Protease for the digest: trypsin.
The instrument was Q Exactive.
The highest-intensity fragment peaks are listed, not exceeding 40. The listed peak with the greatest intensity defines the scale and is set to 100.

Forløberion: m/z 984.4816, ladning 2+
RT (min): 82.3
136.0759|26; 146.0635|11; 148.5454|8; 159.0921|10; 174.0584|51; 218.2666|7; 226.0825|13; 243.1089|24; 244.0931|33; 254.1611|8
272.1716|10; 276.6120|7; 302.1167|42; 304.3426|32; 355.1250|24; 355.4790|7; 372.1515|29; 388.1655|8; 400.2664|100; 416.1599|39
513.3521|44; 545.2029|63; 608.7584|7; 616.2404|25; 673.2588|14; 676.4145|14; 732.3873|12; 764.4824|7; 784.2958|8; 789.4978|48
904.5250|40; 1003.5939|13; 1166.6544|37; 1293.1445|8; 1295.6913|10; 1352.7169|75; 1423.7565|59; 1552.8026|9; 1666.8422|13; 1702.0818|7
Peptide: (ac)-MQNEAGEYVDLYIPRK
ID confidence: 99%
Next best: n/a
Modifications: acetylation on the N-terminus; Formula: C87H134N22O28S; Calculated mass: 1966.9459 Da; Error: +1.4 ppm; Bonds covered: 13 of 15; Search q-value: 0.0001; Precursor neutral mass: 1966.949 Da; Stretches of unproven order: P14-K16
Explained peaks:
y3	400.2664
y4	513.3521
y5	676.4145
y6	789.4978
y7	904.5250
y8	1003.5939
y9	1166.6544
y10	1295.6913
y11	1352.7169
y12	1423.7565
y13	1552.8026
y14	1666.8422
b1	174.0584
b2	302.1167
b3	416.1599
b4	545.2029
b5	616.2404
b6	673.2588
b7-H2O	784.2958
a1	146.0635
a3	388.1655
int. NE-H2O	226.0825
int. QN	243.1089
int. NE	244.0931
int. PR	254.1611
int. QNE	372.1515
immonium Y	136.0759